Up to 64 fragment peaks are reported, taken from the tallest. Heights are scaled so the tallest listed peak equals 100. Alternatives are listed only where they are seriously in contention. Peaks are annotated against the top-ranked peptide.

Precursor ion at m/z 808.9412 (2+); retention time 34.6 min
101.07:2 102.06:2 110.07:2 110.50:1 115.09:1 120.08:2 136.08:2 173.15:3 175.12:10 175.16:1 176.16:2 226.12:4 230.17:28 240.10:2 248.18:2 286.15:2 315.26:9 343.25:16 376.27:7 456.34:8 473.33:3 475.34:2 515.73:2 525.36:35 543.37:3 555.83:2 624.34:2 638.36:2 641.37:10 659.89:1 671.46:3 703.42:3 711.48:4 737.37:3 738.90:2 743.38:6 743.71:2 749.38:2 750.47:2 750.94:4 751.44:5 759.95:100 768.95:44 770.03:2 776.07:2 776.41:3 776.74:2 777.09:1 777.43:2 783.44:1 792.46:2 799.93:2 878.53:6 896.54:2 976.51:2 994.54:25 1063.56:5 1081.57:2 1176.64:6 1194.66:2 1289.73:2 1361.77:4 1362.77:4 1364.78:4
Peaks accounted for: 175.12: y1 +R, 641.37: y5, 994.54: y8 +PQQ, 343.25: b1 +[TMT6plex]-L, 456.34: b2 +L, 976.51: b6, 286.15: y2-NH3, 624.34: y5-NH3, 1063.56: y9-H3PO4, 1176.64: y10-H3PO4, 525.36: b3-H3PO4, 750.47: b5-H3PO4, 878.53: b6-H3PO4, 315.26: a1, 759.95: prec-H3PO4++, 799.93: prec-H2O++, 226.12: PQ internal, 101.07: imm. Q, 230.17: tag ion
Candidate: [TMT6plex]-LLS[Phospho]PQQPQLQR [0.99]
Modified residues: a TMT 6/10/11-plex tag on the N-terminus and phosphorylation on S3
Formula: C65[13C]4H119N19[15N]O22P
Calculated monoisotopic mass: 1615.8650 Da
Error: +1.8 ppm
Explained intensity: 64%
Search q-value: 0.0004
Taxon: Danio rerio
Measured neutral mass: 1615.868 Da

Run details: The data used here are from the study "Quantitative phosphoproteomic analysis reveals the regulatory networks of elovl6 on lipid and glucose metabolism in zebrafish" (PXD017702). The biological source of the sample is Danio rerio. Digest: trypsin. MS/MS on Q Exactive Plus, fragmentation by HCD.